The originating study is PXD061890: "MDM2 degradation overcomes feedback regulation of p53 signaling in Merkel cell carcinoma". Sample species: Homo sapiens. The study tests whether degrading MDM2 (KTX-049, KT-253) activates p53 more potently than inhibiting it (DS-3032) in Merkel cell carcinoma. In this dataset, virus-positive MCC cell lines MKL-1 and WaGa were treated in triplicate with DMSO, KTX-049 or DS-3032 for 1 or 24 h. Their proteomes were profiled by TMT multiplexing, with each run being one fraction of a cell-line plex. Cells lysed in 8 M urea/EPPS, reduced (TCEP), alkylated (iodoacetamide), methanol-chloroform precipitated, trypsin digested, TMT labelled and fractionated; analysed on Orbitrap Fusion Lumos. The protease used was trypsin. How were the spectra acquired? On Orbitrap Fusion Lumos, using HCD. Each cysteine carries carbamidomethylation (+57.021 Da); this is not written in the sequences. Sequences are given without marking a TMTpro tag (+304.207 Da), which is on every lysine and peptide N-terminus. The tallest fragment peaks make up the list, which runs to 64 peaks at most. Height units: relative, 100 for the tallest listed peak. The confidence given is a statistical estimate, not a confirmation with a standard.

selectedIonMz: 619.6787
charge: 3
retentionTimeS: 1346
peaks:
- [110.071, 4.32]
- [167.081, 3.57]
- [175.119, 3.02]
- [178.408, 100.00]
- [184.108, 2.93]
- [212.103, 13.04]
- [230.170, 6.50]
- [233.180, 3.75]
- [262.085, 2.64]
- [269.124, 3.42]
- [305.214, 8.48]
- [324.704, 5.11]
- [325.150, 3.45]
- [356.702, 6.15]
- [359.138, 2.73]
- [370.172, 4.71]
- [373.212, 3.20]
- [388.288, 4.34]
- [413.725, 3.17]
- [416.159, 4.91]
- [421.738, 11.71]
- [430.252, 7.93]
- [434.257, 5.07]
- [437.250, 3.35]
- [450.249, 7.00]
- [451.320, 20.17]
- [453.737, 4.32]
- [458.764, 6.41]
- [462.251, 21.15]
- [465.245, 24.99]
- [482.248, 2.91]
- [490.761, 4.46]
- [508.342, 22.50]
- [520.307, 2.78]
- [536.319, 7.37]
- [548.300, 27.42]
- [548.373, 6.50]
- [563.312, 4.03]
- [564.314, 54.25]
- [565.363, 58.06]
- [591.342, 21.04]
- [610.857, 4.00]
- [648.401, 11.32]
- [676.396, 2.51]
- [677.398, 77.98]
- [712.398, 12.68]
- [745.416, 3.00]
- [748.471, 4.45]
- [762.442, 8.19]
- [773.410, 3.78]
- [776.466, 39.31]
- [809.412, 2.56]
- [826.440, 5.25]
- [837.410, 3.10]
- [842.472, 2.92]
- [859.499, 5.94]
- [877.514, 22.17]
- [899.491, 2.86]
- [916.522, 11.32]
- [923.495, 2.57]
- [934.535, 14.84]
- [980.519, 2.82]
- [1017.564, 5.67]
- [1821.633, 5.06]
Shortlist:
#1 CVLVTGPNM(+15.99)GGK, probability 0.99
Modified residues: oxidation on M9
Molecular formula: C67[13C]14H139N17[15N]4O23S2
Calculated mass: 1856.0145 Da
Error: -0.1 ppm
Explained intensity: 68%
Bonds covered: 11 of 11
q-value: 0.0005
Source protein: DNA mismatch repair protein Msh6 (MSH6, P52701)
Observed mass: 1856.014 Da
Cleavage: one end was not made by the enzyme
Annotation: 184.108 -> int. PN-CO, 212.103 -> int. PN, 262.085 -> int. NM(+15.99), 269.124 -> int. GPN, 305.214 -> intact tag, 324.704 -> y4-CH4SO^2, 356.702 -> y4^2, 359.138 -> int. PNM(+15.99), 370.172 -> int. TGPN, 413.725 -> y5^2, 416.159 -> int. GPNM(+15.99), 430.252 -> y6-CH4SO^2, 437.250 -> a1, 451.320 -> y1, 453.737 -> y6-NH3^2, 458.764 -> y7-CH4SO^2, 462.251 -> y6^2, 465.245 -> b1, 482.248 -> y7-NH3^2, 490.761 -> y7^2, 508.342 -> y2, 536.319 -> a2, 564.314 -> b2, 565.363 -> y3, 648.401 -> y4-CH4SO, 677.398 -> b3, 712.398 -> y4, 748.471 -> a4, 762.442 -> y5-CH4SO, 776.466 -> b4, 809.412 -> y5-NH3, 826.440 -> y5, 859.499 -> b5-H2O, 877.514 -> b5, 916.522 -> b6-H2O, 923.495 -> y6, 934.535 -> b6, 980.519 -> y7, 1017.564 -> y8-CH4SO